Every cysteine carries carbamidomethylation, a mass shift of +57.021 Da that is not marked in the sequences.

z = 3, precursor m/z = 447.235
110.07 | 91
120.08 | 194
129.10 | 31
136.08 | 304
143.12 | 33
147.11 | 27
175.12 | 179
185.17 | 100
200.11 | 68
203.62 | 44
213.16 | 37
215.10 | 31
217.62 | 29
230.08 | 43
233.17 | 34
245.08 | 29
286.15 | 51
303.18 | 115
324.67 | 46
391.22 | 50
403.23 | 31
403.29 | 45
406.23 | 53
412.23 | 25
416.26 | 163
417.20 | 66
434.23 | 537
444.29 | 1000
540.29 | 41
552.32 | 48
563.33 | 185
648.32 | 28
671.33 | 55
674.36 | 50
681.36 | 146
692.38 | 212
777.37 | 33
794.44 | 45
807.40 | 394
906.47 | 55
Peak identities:
110.07,immonium H
120.08,immonium F
175.12,y1
200.11,b1
215.10,int. VD
217.62,b3++
245.08,int. DE
286.15,y2-NH3
303.18,y2
324.67,b5++
406.23,a3
416.26,y3
417.20,b3-NH3
434.23,b3
563.33,y4
648.32,b5
674.36,y5-H2O
692.38,y5
777.37,b6
807.40,y6
906.47,y7
Likeliest peptide: (+43.01)-RPHVDEFLQR - secure
PTMs: carbamylation on the N-terminus
Explained intensity: 55%
Precursor neutral mass: 1338.683 Da

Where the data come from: The sample is from Homo sapiens. Experimental condition: clinical group: histologically normal; time: adult; material: monocytes; extract: basic reversed-phase peptide fractionation; method: basic reversed-phase fractionation, LTQ Orbitrap Velos; fraction: 01. Digest: trypsin. Peptides were fragmented with HCD.